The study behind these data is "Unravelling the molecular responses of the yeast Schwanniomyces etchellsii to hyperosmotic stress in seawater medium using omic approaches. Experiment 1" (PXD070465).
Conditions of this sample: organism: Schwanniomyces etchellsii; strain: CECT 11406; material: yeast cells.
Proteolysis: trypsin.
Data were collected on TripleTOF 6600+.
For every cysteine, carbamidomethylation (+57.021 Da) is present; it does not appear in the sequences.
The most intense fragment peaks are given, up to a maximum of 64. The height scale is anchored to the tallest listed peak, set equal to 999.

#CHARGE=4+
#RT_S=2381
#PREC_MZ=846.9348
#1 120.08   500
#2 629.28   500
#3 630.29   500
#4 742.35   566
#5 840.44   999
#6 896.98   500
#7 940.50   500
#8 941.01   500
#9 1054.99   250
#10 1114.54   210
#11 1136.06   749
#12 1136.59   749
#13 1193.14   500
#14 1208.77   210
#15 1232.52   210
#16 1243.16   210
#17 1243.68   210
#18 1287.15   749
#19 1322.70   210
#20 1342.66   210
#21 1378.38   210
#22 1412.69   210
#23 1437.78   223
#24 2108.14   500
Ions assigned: 840.44 [y14 2+], 896.98 [y15 2+ +L], 940.50 [y16 2+ +S], 2108.14 [y18 +DL], 1243.16 [y21 2+ +TLY], 629.28 [b6], 742.35 [b7 +I], 1114.54 [b11]
Peptide: IAADEEIASTLYDLSLIEENENKVDHLALR
Probability correct: 0.90
Elemental formula: C147H238N38O53
Monoisotopic mass: 3383.7096 Da
Share of listed intensity explained: 39%
Cleavages seen: 8 of 29
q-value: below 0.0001
Stretches of unproven order: I1-E6, A8-S9, T10-L11, D13-L14, I17-R30